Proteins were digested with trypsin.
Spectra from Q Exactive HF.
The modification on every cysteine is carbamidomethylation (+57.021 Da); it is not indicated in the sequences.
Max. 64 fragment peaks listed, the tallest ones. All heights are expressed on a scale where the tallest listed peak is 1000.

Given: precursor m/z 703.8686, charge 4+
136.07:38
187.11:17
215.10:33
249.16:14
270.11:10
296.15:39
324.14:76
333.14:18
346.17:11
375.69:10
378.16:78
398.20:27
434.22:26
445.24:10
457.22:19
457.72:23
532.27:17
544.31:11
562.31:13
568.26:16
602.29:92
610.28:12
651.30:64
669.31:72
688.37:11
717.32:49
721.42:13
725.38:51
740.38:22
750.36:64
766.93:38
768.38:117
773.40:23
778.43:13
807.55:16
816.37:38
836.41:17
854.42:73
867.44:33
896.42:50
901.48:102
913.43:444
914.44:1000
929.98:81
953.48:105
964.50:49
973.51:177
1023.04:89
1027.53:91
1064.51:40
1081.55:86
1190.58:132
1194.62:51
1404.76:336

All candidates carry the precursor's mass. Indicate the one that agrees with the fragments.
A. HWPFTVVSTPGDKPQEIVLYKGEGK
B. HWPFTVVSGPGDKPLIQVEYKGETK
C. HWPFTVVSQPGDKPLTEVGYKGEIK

The answer is HWPFTVVSGPGDKPLIQVEYKGETK, option B. Matched b and y ions per candidate: 9 for A, 18 for B and 11 for C.

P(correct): 99%
Annotation:
136.07 immonium Y
187.11 int(VS)
270.11 int(PGD)
296.15 a2
324.14 b2
346.17 int(PFT)
375.69 b6-H2O²⁺
398.20 int(PGDK)
434.22 y4
445.24 int(PFTV)
532.27 y9-H2O²⁺
544.31 y5-H2O
562.31 y5
568.26 b4
651.30 b5-H2O
669.31 b5
725.38 y6
740.38 a6
750.36 b6-H2O
766.93 y13²⁺
768.38 b6
836.41 y7-H2O
854.42 y7
867.44 b7
901.48 y16²⁺
929.98 y17²⁺
953.48 y8
964.50 y18-H2O²⁺
973.51 y18²⁺
1023.04 y19²⁺
1064.51 y9-NH3
1081.55 y9
1194.62 y10
1404.76 y12